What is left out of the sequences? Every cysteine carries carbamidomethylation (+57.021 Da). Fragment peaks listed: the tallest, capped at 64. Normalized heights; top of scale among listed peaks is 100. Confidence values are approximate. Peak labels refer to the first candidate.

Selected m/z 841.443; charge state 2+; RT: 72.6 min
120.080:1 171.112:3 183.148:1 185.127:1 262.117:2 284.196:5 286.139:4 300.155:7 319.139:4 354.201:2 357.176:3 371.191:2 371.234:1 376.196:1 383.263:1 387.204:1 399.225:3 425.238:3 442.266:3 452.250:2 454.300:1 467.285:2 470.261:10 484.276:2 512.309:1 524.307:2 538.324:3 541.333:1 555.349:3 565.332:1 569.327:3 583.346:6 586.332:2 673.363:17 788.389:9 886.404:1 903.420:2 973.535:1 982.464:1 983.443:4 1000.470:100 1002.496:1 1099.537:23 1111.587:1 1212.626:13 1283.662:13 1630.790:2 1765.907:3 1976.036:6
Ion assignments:
376.196 y(3)+
586.332 y(5)+
673.363 y(6)+
788.389 y(7)+
903.420 y(8)+
1000.470 y(9)+
1099.537 y(10)+
1212.626 y(11)+
1283.662 y(12)+
171.112 b(2)+
300.155 b(3)+
399.225 b(4)+
470.261 b(5)+
583.346 b(6)+
982.464 y(9)-H2O+
983.443 y(9)-NH3+
452.250 b(5)-H2O+
565.332 b(6)-H2O+
442.266 a(5)+
555.349 a(6)+
185.127 internal-AL
284.196 internal-VAL
286.139 internal-GEV
357.176 internal-GEVA
383.263 internal-VALV
425.238 internal-LVPD
Proposed sequence: LGEVALVPDDSPISNR
Assignment confidence: 0.99
Next best: none close
PTMs: none; Share of listed intensity explained: 84%; Backbone bonds with an ion: 11 of 15; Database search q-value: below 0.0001; Observed mass: 1680.871 Da

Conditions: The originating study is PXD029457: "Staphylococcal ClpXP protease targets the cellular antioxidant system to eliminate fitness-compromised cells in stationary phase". Species sampled: Staphylococcus aureus. The protease used was trypsin. Spectrometer: Orbitrap Fusion Lumos.